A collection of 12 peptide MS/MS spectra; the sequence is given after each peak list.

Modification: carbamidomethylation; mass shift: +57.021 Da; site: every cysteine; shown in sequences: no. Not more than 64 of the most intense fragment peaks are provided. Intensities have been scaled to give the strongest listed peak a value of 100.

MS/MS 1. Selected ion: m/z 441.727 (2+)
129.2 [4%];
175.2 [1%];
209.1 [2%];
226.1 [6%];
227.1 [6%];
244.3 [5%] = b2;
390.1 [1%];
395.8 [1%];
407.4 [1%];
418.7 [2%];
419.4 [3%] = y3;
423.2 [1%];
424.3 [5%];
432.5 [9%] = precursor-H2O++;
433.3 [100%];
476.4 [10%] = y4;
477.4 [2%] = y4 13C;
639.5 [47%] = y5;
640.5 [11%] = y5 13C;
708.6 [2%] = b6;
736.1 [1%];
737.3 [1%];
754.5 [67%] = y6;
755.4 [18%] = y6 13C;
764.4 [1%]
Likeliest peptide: KDYGPFR (confident)

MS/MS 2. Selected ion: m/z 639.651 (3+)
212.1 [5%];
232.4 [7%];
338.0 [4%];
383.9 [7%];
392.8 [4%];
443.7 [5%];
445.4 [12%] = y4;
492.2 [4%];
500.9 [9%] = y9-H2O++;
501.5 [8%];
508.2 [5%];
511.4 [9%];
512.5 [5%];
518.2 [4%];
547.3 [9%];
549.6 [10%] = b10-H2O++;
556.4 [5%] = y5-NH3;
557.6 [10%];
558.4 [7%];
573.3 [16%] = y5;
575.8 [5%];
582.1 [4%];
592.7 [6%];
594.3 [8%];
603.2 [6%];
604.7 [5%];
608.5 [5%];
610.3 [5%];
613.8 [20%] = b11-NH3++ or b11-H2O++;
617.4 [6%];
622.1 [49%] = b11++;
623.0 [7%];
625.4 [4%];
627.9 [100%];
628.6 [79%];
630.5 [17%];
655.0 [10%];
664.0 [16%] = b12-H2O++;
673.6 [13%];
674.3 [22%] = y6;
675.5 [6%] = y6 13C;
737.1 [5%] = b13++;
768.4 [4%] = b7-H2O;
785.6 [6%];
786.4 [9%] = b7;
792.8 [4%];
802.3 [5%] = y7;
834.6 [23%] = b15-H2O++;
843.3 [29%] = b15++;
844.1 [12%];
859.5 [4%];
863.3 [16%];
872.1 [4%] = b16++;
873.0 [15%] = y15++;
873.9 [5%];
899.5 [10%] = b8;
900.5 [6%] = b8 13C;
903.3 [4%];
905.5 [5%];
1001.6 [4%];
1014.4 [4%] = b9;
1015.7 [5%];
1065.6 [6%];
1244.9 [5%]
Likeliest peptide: ATNDRLDIDTQTQNVGR (confident)

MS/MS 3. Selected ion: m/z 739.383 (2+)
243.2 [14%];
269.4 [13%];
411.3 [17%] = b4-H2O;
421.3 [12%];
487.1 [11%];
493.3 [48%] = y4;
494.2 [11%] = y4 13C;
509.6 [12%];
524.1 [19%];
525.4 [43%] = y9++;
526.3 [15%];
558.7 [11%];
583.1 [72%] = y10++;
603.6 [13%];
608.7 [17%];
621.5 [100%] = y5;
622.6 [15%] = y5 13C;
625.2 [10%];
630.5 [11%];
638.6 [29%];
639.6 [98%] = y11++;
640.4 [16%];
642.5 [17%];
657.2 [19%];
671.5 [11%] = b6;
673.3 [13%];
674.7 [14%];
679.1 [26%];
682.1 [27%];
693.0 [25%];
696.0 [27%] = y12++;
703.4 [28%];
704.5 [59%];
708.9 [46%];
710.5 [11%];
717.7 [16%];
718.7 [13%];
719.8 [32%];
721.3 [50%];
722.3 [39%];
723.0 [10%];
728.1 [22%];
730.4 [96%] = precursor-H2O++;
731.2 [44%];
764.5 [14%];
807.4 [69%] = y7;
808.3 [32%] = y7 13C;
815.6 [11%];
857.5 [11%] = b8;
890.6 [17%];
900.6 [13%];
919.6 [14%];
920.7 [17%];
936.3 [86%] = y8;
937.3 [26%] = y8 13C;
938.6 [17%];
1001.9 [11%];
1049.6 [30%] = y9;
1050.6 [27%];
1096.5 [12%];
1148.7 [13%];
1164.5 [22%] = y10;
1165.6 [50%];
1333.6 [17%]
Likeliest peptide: SLIDIEADKSCVK (confident)

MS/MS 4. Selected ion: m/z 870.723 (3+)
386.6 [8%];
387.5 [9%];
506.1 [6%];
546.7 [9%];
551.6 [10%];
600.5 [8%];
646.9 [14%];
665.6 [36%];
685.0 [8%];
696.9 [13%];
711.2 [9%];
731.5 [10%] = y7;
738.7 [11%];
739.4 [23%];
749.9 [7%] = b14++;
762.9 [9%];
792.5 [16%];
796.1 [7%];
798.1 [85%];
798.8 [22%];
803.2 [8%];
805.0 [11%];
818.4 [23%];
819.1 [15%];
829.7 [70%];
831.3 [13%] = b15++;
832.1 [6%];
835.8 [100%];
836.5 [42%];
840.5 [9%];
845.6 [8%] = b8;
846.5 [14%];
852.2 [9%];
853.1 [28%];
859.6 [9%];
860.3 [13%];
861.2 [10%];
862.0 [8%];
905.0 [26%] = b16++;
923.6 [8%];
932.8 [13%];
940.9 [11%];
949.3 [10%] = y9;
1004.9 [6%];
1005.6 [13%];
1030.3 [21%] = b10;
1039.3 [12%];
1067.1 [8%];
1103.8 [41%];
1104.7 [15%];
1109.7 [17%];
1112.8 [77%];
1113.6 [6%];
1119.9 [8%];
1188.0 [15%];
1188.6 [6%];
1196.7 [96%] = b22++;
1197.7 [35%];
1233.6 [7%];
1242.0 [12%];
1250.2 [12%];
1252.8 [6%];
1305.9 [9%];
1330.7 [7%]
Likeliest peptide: SNPSQAIM(ox)NADSHEYFAENTPALS (fairly confident)

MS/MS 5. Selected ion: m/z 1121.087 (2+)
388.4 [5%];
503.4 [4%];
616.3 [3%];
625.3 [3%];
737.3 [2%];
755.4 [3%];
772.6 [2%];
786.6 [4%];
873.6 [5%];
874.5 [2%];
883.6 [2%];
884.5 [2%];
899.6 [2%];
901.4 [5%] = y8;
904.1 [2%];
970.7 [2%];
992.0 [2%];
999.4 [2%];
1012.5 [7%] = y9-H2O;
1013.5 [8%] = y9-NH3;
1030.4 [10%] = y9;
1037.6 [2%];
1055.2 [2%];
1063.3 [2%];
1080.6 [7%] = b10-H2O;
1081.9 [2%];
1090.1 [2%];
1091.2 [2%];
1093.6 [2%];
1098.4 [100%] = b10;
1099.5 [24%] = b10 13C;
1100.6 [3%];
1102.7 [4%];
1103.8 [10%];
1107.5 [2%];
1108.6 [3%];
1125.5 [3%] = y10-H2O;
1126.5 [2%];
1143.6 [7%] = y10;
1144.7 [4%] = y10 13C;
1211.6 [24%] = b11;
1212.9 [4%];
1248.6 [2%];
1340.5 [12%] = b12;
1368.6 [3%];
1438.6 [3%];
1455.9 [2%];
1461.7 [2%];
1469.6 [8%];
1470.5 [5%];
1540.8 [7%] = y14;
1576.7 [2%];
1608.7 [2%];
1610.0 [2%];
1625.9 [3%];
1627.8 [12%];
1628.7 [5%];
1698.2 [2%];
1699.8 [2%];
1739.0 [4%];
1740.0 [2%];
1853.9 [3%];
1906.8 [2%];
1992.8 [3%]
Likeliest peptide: VCQALEKIGVLEMLPDGGRR (fairly confident)

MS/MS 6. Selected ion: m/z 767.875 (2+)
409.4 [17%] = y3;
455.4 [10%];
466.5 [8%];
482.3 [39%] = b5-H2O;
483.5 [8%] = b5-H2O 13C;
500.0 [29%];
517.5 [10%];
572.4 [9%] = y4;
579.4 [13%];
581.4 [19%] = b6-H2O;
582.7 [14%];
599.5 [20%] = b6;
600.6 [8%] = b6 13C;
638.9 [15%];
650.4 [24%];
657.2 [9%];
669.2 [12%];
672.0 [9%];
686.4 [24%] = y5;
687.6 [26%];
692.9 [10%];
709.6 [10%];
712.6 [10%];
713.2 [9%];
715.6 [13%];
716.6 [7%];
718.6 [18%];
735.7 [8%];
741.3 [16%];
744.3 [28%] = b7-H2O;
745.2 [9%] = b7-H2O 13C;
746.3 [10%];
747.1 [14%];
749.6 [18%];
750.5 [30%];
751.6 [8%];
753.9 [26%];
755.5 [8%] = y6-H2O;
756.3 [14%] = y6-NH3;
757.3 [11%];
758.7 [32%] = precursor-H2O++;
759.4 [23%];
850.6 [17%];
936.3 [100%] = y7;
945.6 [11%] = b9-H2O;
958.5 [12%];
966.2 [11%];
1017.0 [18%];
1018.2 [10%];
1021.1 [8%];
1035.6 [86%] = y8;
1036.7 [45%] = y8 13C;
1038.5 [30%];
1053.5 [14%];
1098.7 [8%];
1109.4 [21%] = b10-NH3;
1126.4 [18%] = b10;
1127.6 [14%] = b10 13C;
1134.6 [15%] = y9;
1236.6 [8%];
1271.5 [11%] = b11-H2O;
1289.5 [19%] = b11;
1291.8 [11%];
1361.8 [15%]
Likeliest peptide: DALTVVYSNYYAR (fairly confident)

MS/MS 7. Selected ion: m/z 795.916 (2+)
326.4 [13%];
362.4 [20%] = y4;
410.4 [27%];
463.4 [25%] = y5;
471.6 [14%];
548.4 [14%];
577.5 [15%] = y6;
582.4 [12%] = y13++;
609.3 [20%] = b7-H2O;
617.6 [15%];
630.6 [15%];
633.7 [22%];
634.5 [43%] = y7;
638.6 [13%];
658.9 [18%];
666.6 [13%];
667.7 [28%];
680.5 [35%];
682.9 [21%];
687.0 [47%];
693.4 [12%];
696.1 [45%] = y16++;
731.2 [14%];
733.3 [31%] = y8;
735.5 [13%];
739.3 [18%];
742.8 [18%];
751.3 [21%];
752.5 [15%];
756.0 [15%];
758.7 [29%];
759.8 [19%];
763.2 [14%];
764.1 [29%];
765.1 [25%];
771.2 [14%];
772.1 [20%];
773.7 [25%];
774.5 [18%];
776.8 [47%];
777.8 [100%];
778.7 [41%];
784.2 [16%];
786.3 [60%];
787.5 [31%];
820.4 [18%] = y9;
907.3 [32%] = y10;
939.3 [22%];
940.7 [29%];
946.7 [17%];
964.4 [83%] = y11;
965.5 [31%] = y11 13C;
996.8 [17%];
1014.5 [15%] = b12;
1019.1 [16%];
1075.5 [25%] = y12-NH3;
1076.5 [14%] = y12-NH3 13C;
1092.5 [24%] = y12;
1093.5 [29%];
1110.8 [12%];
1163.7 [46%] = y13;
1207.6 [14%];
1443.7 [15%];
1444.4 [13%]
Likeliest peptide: SLGGLAQGSSVGNTGASK (confident)

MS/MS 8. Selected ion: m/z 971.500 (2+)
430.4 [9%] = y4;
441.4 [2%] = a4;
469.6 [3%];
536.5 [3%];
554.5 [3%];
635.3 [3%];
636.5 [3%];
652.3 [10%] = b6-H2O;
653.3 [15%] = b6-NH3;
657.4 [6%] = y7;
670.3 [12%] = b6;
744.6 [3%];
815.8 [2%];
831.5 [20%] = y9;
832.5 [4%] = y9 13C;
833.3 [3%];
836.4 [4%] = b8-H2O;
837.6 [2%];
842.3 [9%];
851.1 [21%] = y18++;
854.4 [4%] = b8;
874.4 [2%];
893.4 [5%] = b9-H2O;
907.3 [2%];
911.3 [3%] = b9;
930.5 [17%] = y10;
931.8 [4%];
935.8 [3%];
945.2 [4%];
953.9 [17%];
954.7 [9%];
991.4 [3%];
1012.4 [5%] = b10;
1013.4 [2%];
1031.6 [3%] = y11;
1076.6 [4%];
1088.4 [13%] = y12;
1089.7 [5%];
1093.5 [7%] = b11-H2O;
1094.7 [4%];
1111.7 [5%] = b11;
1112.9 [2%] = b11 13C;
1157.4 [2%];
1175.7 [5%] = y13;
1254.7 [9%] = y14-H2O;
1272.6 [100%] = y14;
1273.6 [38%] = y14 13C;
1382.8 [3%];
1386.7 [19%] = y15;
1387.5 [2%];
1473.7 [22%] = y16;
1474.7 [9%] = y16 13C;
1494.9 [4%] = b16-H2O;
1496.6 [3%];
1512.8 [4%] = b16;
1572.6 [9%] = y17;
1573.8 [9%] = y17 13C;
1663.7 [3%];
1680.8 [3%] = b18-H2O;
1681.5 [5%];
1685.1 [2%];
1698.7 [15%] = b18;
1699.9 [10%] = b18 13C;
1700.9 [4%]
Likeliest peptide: IQQVSNPSGTVSSGGLGEPK (confident)

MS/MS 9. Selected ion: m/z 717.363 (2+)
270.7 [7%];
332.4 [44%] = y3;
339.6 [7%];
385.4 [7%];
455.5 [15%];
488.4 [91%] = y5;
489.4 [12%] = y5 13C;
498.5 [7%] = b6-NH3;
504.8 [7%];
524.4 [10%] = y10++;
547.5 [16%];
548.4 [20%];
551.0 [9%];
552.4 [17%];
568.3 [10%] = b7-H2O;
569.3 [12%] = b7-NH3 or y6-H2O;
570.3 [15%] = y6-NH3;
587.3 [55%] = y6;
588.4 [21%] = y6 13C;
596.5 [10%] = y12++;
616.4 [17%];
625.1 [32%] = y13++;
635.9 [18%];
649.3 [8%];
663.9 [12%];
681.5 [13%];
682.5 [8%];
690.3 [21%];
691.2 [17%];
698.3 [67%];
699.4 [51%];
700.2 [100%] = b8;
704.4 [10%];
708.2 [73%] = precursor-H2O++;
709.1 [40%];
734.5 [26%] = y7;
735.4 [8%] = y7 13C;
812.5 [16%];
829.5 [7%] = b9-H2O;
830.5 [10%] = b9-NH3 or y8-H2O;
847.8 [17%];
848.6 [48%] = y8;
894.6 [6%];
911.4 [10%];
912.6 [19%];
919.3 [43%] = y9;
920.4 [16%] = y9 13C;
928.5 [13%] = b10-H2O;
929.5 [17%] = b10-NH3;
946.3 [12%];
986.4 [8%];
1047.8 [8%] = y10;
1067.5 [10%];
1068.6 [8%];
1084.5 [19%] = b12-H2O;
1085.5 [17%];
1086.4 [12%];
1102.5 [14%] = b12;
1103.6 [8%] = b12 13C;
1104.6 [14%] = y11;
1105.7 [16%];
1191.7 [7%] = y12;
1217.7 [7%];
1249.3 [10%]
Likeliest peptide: ANGSGQANFVGVNAK (confident)

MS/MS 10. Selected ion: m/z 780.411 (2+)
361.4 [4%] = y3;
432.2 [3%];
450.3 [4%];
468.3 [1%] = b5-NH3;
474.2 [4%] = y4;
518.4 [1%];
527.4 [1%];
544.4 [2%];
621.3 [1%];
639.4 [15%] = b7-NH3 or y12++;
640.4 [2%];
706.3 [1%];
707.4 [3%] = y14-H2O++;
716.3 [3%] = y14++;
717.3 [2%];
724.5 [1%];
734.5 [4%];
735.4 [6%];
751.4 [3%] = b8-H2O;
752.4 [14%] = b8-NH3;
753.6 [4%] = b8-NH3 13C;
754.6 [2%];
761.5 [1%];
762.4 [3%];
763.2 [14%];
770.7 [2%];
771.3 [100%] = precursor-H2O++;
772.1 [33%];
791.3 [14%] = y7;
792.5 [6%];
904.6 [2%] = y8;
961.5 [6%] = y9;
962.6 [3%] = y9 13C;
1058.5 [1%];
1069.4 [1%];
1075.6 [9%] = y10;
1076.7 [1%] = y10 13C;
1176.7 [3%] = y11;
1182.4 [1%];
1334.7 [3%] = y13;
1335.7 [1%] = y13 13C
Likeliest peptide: QPGTTNGLPGYLSVR (confident)

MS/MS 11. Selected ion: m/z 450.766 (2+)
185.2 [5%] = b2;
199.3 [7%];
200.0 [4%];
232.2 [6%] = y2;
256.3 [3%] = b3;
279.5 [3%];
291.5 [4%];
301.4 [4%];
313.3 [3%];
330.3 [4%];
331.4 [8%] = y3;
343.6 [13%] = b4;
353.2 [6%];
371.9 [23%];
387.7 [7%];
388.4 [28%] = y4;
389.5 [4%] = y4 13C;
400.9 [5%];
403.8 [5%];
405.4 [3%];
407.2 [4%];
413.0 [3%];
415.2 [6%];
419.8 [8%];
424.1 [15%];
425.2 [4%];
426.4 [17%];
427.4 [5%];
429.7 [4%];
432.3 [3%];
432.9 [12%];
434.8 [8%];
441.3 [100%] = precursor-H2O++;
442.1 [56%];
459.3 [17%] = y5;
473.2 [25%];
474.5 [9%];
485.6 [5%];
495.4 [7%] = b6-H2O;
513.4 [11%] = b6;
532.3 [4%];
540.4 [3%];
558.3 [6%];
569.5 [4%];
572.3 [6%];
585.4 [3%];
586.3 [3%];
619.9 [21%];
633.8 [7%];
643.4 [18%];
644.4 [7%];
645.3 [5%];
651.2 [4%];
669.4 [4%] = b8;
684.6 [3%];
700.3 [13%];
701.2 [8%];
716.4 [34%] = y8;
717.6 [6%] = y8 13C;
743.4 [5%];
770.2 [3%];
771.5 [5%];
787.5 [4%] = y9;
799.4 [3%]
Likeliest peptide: LAASVAGVGR (confident)

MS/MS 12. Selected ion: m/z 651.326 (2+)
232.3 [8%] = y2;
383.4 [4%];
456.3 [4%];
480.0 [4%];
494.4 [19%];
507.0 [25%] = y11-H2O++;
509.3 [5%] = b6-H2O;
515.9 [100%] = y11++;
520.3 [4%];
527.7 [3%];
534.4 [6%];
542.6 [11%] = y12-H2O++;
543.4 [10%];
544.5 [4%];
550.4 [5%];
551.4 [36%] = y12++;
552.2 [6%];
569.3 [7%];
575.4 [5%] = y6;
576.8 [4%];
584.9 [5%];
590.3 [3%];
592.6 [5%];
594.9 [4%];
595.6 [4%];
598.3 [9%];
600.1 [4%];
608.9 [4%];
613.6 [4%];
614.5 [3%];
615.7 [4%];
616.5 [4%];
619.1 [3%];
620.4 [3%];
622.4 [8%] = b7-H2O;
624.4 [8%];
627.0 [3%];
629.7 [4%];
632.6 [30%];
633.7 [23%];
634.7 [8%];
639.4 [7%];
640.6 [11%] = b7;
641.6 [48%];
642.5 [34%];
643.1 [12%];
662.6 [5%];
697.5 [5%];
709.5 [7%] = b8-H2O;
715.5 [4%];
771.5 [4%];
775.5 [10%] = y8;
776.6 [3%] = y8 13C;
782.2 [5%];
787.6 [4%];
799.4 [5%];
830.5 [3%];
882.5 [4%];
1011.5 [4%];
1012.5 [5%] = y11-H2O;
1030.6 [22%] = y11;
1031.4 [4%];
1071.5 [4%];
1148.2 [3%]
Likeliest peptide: ISAPGTLSNGGDGR (confident)

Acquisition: Organism: Serendipita vermifera MAFF 305830. The digest was prepared with trypsin. MS2 resolution: low (0.5 m/z tolerance).